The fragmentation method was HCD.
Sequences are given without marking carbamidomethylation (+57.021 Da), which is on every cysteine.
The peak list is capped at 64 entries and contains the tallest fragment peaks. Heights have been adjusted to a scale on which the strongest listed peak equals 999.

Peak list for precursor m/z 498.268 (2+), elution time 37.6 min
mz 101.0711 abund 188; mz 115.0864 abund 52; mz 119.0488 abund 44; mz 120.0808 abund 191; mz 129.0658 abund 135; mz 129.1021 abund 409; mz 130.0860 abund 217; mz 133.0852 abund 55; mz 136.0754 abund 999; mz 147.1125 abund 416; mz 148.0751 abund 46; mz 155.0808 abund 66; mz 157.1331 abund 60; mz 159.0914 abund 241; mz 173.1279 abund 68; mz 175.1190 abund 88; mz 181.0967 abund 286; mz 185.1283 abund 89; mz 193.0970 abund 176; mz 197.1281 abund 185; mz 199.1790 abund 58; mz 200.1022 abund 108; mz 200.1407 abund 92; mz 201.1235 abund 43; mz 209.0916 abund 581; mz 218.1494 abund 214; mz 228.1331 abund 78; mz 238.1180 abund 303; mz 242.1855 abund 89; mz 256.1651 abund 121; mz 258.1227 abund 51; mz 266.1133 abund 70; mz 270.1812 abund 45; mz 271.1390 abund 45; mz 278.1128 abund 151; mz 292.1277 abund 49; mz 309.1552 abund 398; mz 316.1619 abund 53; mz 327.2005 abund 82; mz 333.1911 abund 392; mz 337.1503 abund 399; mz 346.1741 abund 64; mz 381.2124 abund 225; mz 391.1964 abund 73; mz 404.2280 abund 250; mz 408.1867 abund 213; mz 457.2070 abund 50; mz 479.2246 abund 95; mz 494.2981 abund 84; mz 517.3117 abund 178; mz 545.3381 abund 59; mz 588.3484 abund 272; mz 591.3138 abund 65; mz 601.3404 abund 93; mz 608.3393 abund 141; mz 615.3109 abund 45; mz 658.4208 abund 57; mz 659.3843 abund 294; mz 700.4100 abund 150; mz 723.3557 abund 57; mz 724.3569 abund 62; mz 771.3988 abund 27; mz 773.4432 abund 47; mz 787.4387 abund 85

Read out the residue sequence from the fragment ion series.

Given a precursor m/z of 498.268 and a charge of 2+, the neutral mass equals 994.521 Da.

The y-ion series, read from the C-terminus, with a start of 19.018 (water plus a proton):
y1 147.1125: +128.0947 = K
y2 333.1911: +186.0786 = W
y3 404.2280: +71.0369 = A
y4 517.3117: +113.0837 = L/I
y5 588.3484: +71.0367 = A
y6 659.3843: +71.0359 = A
y 787.4387: +128.0544 = maybe Q, or A + G; order not shown
From the last y ion to the whole peptide (MH+): 208.09 = maybe A + H; order not shown

For the b series, read from the N-terminus and start from a proton (1.007):
b2 209.0916: +208.0843 = maybe A + H; order not shown
b3 266.1133: +57.0217 = G
b4 337.1503: +71.0370 = A
b5 408.1867: +71.0364 = A
b6 479.2246: +71.0379 = A

Reading, N- to C-terminus: {208.0843}GAAALAWK (unresolved stretches are given as masses). I and L are not distinguished.

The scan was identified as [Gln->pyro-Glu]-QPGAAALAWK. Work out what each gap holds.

208.0843 Da is [Gln->pyro-Glu]-QP, whose residues add up to 208.085.
Its calculated mass is 994.524 Da, and the precursor gives 994.521.

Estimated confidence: 99%
Assignments: imm(Q) (101.0711), int. GA (129.0658), y1-H2O (129.1021), y1-NH3 (130.0860), y1 (147.1125), int. PG (155.0808), int. AL-CO (157.1331), imm(W) (159.0914), a2 (181.0967), int. AL (185.1283), int. GAA (200.1022), b2 (209.0916), a3 (238.1180), int. AAL (256.1651), int. AW (258.1227), b3 (266.1133), int. GAAA (271.1390), a4 (309.1552), y2-NH3 (316.1619), int. AAAL (327.2005), y2 (333.1911), b4 (337.1503), y3 (404.2280), b5 (408.1867), b6 (479.2246), y4 (517.3117), y5 (588.3484), y6 (659.3843), y8 (787.4387)